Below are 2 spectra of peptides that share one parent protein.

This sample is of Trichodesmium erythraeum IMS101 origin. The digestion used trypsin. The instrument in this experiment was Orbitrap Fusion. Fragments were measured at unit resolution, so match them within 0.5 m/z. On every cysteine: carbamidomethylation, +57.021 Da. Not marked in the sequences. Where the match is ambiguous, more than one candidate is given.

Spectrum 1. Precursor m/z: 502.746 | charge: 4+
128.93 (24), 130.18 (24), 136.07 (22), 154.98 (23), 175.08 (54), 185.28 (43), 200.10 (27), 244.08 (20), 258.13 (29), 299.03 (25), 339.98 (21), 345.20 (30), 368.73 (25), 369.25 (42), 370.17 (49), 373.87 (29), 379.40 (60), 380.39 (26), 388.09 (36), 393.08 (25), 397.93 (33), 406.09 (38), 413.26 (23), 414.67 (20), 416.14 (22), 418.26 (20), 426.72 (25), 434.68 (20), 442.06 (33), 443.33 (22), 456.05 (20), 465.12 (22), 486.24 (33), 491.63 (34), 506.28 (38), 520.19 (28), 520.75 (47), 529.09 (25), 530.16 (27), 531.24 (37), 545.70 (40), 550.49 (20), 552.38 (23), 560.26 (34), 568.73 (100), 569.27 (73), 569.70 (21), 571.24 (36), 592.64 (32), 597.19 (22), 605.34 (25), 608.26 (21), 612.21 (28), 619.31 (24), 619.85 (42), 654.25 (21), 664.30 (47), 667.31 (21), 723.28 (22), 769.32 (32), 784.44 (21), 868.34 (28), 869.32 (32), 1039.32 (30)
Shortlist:
  VINEDTVTPGNGFGTHGHR, confident
Marked peaks:
128.93 24 ?
130.18 24 ?
136.07 22 ?
154.98 23 ?
175.08 54 y1+
185.28 43 y3++ or a2+
200.10 27 ?
244.08 20 ?
258.13 29 ?
299.03 25 ?
339.98 21 ?
345.20 30 ?
368.73 25 ?
369.25 42 y3+
370.17 49 ?
373.87 29 ?
379.40 60 ?
380.39 26 ?
388.09 36 ?
393.08 25 ?
397.93 33 ?
406.09 38 ?
413.26 23 y12+++
414.67 20 ?
416.14 22 ?
418.26 20 ?
426.72 25 ?
434.68 20 y8++
442.06 33 ?
443.33 22 ?
456.05 20 ?
465.12 22 ?
486.24 33 ?
491.63 34 y9++
506.28 38 y4+
520.19 28 y10++
520.75 47 ?
529.09 25 ?
530.16 27 ?
531.24 37 ?
545.70 40 ?
550.49 20 ?
552.38 23 ?
560.26 34 ?
568.73 100 y11++
569.27 73 ?
569.70 21 ?
571.24 36 b5+
592.64 32 ?
597.19 22 ?
605.34 25 ?
608.26 21 ?
612.21 28 b18+++
619.31 24 y12++
619.85 42 ?
654.25 21 b6-H2O+
664.30 47 y6+
667.31 21 ?
723.28 22 ?
769.32 32 ?
784.44 21 ?
868.34 28 y8+
869.32 32 ?
1039.32 30 y10+

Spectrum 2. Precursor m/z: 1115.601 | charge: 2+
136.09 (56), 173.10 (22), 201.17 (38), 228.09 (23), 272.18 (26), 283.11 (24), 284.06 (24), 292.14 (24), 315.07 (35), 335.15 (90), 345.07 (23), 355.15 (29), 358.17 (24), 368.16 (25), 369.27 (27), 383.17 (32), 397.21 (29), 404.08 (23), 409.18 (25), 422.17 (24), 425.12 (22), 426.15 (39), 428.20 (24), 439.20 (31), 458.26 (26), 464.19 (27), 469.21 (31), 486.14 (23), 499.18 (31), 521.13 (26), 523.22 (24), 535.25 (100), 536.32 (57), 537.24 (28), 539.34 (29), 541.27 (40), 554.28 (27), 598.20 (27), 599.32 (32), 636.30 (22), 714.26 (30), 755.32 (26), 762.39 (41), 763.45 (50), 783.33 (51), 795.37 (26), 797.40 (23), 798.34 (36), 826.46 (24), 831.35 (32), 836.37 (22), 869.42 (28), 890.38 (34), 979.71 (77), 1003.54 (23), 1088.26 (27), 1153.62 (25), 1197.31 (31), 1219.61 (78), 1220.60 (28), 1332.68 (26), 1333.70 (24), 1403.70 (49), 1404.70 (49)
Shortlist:
  LSLNAGDGVALSEIQNISISTK, confident
Marked peaks:
136.09 56 ?
173.10 22 a2+
201.17 38 b2+
228.09 23 ?
272.18 26 ?
283.11 24 ?
284.06 24 ?
292.14 24 ?
315.07 35 ?
335.15 90 y3+
345.07 23 ?
355.15 29 ?
358.17 24 ?
368.16 25 ?
369.27 27 ?
383.17 32 ?
397.21 29 ?
404.08 23 ?
409.18 25 ?
422.17 24 ?
425.12 22 ?
426.15 39 ?
428.20 24 b4+
439.20 31 ?
458.26 26 ?
464.19 27 ?
469.21 31 ?
486.14 23 ?
499.18 31 b5+
521.13 26 ?
523.22 24 ?
535.25 100 y5+
536.32 57 ?
537.24 28 ?
539.34 29 b6-NH3+
541.27 40 ?
554.28 27 ?
598.20 27 ?
599.32 32 ?
636.30 22 ?
714.26 30 ?
755.32 26 ?
762.39 41 y7+
763.45 50 ?
783.33 51 ?
795.37 26 ?
797.40 23 ?
798.34 36 ?
826.46 24 ?
831.35 32 ?
836.37 22 ?
869.42 28 ?
890.38 34 y8+
979.71 77 ?
1003.54 23 y9+
1088.26 27 ?
1153.62 25 ?
1197.31 31 ?
1219.61 78 y11+
1220.60 28 y11+ isotope
1332.68 26 y12+
1333.70 24 y12+ isotope
1403.70 49 y13+
1404.70 49 y13+ isotope

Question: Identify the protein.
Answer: Pirin-like (Tery_0103, Q11A70).

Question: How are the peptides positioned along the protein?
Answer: VINEDTVTPGNGFGTHGHR (50-68), LSLNAGDGVALSEIQNISISTK (213-234).

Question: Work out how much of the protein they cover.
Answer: The peptides include 41 of the 245 residues of the protein (17%).